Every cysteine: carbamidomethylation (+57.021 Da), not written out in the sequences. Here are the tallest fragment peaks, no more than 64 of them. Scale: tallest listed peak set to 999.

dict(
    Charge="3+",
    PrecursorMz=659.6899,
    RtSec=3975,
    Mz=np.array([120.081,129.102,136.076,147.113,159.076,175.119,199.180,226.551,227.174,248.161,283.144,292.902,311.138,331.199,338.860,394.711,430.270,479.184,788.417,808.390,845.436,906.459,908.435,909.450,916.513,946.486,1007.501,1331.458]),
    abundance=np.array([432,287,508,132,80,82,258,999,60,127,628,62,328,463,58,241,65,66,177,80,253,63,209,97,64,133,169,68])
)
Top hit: LIKEFLESATGPDNTLTK
Match probability: 90%
Calculated monoisotopic mass: 1976.0466 Da
Mass error: +0.6 ppm
Matched intensity: 34%
Neutral mass: 1976.048 Da
Order not fixed by the main ion series: K3-A9, P12-L16
Peak identities: 147.11 (y1) | 248.16 (y2) | 788.42 (y7) | 394.71 (y7^2) | 845.44 (y8) | 946.49 (y9) | 227.17 (b2) | 129.10 (y1-H2O) | 199.18 (a2) | 120.08 (imm. F)
Likely also present: YFVTFDDVPSK [z=2] - 311.14 (b2) | 331.20 (y3) | 430.27 (y4) | 908.44 (y8) | 1007.50 (y9)

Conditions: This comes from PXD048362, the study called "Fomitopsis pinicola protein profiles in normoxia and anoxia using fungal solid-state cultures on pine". The sample was taken from Fomitopsis pinicola. Digestion was done with trypsin. Run on Orbitrap Exploris 480.